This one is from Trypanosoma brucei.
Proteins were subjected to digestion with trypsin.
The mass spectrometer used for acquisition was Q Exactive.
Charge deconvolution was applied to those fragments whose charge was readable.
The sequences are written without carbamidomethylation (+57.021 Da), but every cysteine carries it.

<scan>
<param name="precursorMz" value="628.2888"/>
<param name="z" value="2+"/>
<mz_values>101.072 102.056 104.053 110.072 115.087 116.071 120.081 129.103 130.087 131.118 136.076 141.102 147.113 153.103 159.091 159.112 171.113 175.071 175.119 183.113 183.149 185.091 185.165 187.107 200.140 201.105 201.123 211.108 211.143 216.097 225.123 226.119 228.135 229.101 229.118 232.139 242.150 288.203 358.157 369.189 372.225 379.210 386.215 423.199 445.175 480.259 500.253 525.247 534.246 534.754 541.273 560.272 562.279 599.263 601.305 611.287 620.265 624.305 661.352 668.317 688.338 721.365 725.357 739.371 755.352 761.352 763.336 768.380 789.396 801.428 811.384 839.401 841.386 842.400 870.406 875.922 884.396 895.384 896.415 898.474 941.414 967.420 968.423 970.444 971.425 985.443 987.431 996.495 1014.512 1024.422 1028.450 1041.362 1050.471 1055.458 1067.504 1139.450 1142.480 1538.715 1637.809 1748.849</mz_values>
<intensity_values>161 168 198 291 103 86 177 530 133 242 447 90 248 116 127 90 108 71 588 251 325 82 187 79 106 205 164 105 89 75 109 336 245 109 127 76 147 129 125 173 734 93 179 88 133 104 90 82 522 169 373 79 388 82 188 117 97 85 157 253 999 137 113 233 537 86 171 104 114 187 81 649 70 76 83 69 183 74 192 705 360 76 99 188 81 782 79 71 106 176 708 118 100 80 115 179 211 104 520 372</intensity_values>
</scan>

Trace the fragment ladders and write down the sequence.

Neutral precursor mass: 1254.563 Da, from m/z 628.2888 at charge 2+.

y ladder (C-terminus first), start = water + proton (19.018):
y1 175.119: +156.101 = R
y2 232.139: +57.020 = G
y3 379.210: +147.071 = F
y4 480.259: +101.049 = T
y5 611.287: +131.028 = M
y6 668.317: +57.030 = G
y7 755.352: +87.035 = S
y8 884.396: +129.044 = E
y9 941.414: +57.018 = G
y10 1028.450: +87.036 = S
y11 1142.480: +114.030 = N
Step from the last y ion to MH+: 113.09 = L/I

From the N-terminus, the b series, with one proton (1.007) as its origin:
b2 228.135: +227.128 = a gap (could be A + R, or L/I + N, or Q + V, in either order)
b? 1024.422: +796.287 = a gap of unknown composition
Taking water and the last b ion from MH+ leaves 213.14 = a gap (could be G + R, in either order)

So the match is INSGESGMTFGR, and its mass works out to 1254.566 Da. Caveat: nothing in these steps tells L from I.

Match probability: 99%
Ions assigned:
mz,ion
102.06,Imm-E
104.05,Imm-M
120.08,Imm-F
175.12,y1
200.14,a2
211.11,b2-NH3
228.14,b2
232.14,y2
379.21,y3
480.26,y4
611.29,y5
668.32,y6
755.35,y7
884.40,y8
941.41,y9
1024.42,b10
1028.45,y10
1142.48,y11